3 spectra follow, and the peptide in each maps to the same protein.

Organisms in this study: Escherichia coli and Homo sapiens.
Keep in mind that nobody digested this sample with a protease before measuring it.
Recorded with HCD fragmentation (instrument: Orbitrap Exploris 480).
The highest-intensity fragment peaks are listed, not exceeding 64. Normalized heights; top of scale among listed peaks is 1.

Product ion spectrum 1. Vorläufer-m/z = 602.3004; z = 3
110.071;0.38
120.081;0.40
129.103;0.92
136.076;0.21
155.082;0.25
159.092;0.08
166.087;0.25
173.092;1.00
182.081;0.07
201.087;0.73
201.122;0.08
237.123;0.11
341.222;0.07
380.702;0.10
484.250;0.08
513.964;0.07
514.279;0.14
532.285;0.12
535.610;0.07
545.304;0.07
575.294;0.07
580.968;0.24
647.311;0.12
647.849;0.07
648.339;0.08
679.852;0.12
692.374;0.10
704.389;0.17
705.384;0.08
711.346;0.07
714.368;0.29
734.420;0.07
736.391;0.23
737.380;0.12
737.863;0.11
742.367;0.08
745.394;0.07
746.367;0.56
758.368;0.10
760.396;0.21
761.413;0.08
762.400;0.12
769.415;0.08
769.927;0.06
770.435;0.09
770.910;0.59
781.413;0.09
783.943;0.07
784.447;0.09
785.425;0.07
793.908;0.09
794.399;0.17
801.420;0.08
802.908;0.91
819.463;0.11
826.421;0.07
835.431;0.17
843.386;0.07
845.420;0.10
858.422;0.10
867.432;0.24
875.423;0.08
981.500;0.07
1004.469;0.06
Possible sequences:
#1 AEIARLM(ox)EDLDRNKD: 99%
Fragment assignments:
110.071;0.38 [?]
120.081;0.40 [?]
129.103;0.92 [?]
136.076;0.21 [?]
155.082;0.25 [?]
159.092;0.08 [?]
166.087;0.25 [?]
173.092;1.00 [a2]
182.081;0.07 [?]
201.087;0.73 [b2]
201.122;0.08 [?]
237.123;0.11 [?]
341.222;0.07 [?]
380.702;0.10 [y6 2+]
484.250;0.08 [?]
513.964;0.07 [?]
514.279;0.14 [y4-H2O]
532.285;0.12 [y4]
535.610;0.07 [y13 3+]
545.304;0.07 [?]
575.294;0.07 [?]
580.968;0.24 [prec-CH4SO 3+]
647.311;0.12 [y5]
647.849;0.07 [?]
648.339;0.08 [?]
679.852;0.12 [?]
692.374;0.10 [?]
704.389;0.17 [?]
705.384;0.08 [?]
711.346;0.07 [?]
714.368;0.29 [y12-CH4SO 2+]
734.420;0.07 [?]
736.391;0.23 [?]
737.380;0.12 [?]
737.863;0.11 [?]
742.367;0.08 [?]
745.394;0.07 [?]
746.367;0.56 [y12 2+]
758.368;0.10 [?]
760.396;0.21 [y6]
761.413;0.08 [?]
762.400;0.12 [?]
769.415;0.08 [?]
769.927;0.06 [?]
770.435;0.09 [?]
770.910;0.59 [y13-CH4SO 2+]
781.413;0.09 [?]
783.943;0.07 [?]
784.447;0.09 [?]
785.425;0.07 [?]
793.908;0.09 [y13-H2O 2+]
794.399;0.17 [y13-NH3 2+]
801.420;0.08 [?]
802.908;0.91 [y13 2+]
819.463;0.11 [?]
826.421;0.07 [?]
835.431;0.17 [y14-CH4SO 2+]
843.386;0.07 [?]
845.420;0.10 [?]
858.422;0.10 [y14-H2O 2+]
867.432;0.24 [y14 2+]
875.423;0.08 [y7]
981.500;0.07 [b9-CH4SO]
1004.469;0.06 [y8]

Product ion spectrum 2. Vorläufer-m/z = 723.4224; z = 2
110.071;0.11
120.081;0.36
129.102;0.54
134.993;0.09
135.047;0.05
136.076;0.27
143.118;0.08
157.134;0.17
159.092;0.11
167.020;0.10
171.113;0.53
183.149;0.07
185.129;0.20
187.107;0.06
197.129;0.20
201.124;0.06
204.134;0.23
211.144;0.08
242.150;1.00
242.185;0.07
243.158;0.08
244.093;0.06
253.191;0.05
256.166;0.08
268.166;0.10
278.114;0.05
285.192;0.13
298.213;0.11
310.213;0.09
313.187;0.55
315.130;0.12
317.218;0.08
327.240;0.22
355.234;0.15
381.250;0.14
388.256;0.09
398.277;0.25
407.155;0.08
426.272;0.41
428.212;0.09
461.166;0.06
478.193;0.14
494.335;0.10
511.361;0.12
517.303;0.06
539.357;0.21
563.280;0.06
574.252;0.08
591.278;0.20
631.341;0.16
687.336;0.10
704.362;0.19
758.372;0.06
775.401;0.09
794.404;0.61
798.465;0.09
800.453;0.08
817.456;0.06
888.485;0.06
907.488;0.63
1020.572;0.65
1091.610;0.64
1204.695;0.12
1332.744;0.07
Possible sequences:
#1 LGALALIYNEALKG: 99%
Fragment assignments:
110.071;0.11 [?]
120.081;0.36 [?]
129.102;0.54 [?]
134.993;0.09 [?]
135.047;0.05 [?]
136.076;0.27 [imm Y]
143.118;0.08 [a2]
157.134;0.17 [internal-AL-CO]
159.092;0.11 [?]
167.020;0.10 [?]
171.113;0.53 [b2]
183.149;0.07 [?]
185.129;0.20 [internal-AL]
187.107;0.06 [y2-NH3]
197.129;0.20 [?]
201.124;0.06 [?]
204.134;0.23 [y2]
211.144;0.08 [?]
242.150;1.00 [b3]
242.185;0.07 [internal-LK]
243.158;0.08 [?]
244.093;0.06 [internal-NE]
253.191;0.05 [?]
256.166;0.08 [internal-ALA]
268.166;0.10 [?]
278.114;0.05 [internal-YN]
285.192;0.13 [?]
298.213;0.11 [internal-LAL]
310.213;0.09 [?]
313.187;0.55 [internal-GALA]
315.130;0.12 [internal-NEA]
317.218;0.08 [y3]
327.240;0.22 [a4]
355.234;0.15 [b4]
381.250;0.14 [?]
388.256;0.09 [y4]
398.277;0.25 [a5]
407.155;0.08 [internal-YNE]
426.272;0.41 [b5]
428.212;0.09 [internal-NEAL]
461.166;0.06 [?]
478.193;0.14 [internal-YNEA]
494.335;0.10 [?]
511.361;0.12 [a6]
517.303;0.06 [y5]
539.357;0.21 [b6]
563.280;0.06 [?]
574.252;0.08 [?]
591.278;0.20 [?]
631.341;0.16 [y6]
687.336;0.10 [?]
704.362;0.19 [?]
758.372;0.06 [?]
775.401;0.09 [?]
794.404;0.61 [y7]
798.465;0.09 [?]
800.453;0.08 [?]
817.456;0.06 [?]
888.485;0.06 [?]
907.488;0.63 [y8]
1020.572;0.65 [y9]
1091.610;0.64 [y10]
1204.695;0.12 [y11]
1332.744;0.07 [y13]

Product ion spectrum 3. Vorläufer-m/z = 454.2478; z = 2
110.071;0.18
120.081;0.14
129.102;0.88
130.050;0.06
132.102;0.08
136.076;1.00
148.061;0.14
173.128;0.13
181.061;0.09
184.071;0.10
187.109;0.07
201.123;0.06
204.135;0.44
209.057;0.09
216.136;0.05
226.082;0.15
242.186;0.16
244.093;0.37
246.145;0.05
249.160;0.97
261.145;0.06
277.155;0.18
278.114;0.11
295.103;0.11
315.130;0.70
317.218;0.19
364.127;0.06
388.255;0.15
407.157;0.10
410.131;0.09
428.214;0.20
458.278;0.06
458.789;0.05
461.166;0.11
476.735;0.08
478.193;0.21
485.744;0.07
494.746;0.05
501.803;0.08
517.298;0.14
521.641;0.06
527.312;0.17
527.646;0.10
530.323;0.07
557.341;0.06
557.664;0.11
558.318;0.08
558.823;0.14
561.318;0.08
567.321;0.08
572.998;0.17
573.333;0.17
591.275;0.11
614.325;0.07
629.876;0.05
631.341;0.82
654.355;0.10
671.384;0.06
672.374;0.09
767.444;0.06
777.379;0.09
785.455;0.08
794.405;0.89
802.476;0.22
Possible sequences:
#1 IYNEALKG: 99%
Fragment assignments:
110.071;0.18 [?]
120.081;0.14 [?]
129.102;0.88 [?]
130.050;0.06 [?]
132.102;0.08 [?]
136.076;1.00 [imm Y]
148.061;0.14 [?]
173.128;0.13 [?]
181.061;0.09 [?]
184.071;0.10 [?]
187.109;0.07 [y2-NH3]
201.123;0.06 [?]
204.135;0.44 [y2]
209.057;0.09 [?]
216.136;0.05 [?]
226.082;0.15 [internal-NE-H2O]
242.186;0.16 [internal-LK]
244.093;0.37 [internal-NE]
246.145;0.05 [?]
249.160;0.97 [a2]
261.145;0.06 [?]
277.155;0.18 [b2]
278.114;0.11 [internal-YN]
295.103;0.11 [?]
315.130;0.70 [internal-NEA]
317.218;0.19 [y3]
364.127;0.06 [?]
388.255;0.15 [y4]
407.157;0.10 [internal-YNE]
410.131;0.09 [?]
428.214;0.20 [internal-NEAL]
458.278;0.06 [?]
458.789;0.05 [?]
461.166;0.11 [?]
476.735;0.08 [?]
478.193;0.21 [internal-YNEA]
485.744;0.07 [?]
494.746;0.05 [?]
501.803;0.08 [?]
517.298;0.14 [y5]
521.641;0.06 [?]
527.312;0.17 [?]
527.646;0.10 [?]
530.323;0.07 [?]
557.341;0.06 [?]
557.664;0.11 [?]
558.318;0.08 [?]
558.823;0.14 [?]
561.318;0.08 [?]
567.321;0.08 [?]
572.998;0.17 [?]
573.333;0.17 [?]
591.275;0.11 [b5]
614.325;0.07 [?]
629.876;0.05 [?]
631.341;0.82 [y6]
654.355;0.10 [?]
671.384;0.06 [?]
672.374;0.09 [?]
767.444;0.06 [?]
777.379;0.09 [y7-NH3]
785.455;0.08 [?]
794.405;0.89 [y7]
802.476;0.22 [?]

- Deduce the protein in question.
  Protein S100-A6 (S100A6, P06703, Homo sapiens).

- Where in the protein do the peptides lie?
  AEIARLMEDLDRNKD (51-65), LGALALIYNEALKG (77-90), IYNEALKG (83-90).

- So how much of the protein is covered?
  The coverage comes to 29 of 90 residues, or 32%.